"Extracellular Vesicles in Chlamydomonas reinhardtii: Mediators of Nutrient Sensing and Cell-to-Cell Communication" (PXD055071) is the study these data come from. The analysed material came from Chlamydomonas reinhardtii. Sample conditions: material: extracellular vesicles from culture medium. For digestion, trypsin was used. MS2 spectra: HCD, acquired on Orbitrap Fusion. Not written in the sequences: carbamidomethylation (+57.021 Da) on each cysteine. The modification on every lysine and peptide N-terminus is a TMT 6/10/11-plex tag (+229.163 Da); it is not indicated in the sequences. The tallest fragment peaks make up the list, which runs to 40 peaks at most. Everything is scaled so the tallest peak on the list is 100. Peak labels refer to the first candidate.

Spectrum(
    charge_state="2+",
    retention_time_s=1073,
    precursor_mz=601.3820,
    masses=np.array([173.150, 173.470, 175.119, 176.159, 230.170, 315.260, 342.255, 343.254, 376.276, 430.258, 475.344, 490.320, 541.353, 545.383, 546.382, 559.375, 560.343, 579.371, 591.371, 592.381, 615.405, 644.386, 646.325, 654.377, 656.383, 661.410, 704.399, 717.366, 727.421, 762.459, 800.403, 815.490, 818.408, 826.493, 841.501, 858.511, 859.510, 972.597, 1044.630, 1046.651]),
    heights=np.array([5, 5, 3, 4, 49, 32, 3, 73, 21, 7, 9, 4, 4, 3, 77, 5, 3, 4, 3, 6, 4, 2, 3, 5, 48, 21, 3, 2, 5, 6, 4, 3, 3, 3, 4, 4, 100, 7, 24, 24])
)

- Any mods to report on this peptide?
  Reportable modification: yes; deamidation on N4.

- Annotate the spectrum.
  230.17  tag ion
315.26  a1
343.25  b1
376.28  y1
430.26  y6²⁺
475.34  y2
541.35  b3
546.38  y3
592.38  precursor-H2O²⁺
644.39  y4-NH3
656.38  b4
661.41  y4
727.42  b5
762.46  y5
826.49  b6
841.50  y6-H2O
859.51  y6

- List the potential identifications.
  LPTN[Deamidated]AVK, very strong